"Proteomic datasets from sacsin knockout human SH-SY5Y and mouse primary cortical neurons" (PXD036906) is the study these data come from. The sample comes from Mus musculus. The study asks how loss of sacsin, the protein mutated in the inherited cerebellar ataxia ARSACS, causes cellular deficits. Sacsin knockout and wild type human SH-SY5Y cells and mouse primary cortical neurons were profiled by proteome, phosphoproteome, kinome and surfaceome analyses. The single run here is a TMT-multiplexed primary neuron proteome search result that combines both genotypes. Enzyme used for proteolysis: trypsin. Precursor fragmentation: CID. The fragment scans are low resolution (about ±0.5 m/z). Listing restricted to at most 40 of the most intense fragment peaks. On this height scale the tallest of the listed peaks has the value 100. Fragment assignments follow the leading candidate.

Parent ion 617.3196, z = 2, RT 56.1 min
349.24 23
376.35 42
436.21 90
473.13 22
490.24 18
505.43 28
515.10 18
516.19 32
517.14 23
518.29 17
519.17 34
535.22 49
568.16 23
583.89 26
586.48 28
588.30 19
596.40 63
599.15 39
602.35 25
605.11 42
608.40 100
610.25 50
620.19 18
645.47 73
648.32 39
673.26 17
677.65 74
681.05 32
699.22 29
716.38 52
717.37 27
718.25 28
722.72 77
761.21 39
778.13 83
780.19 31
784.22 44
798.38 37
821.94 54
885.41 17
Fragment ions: 349.24 y3+ +SSR, 436.21 y4+ +S, 535.22 y5+ +V, 648.32 y6+ +L, 473.13 b4+, 699.22 b6+ +LL, 798.38 b7+ +V, 885.41 b8+ +S, 568.16 b5-H2O+, 608.40 parent-H2O++
Match: EDEVLLVSSSR (confident, 99%)
PTMs: none
Calculated monoisotopic mass: 1232.6248 Da
Error: -0.2 ppm
Bond coverage: 5 of 10
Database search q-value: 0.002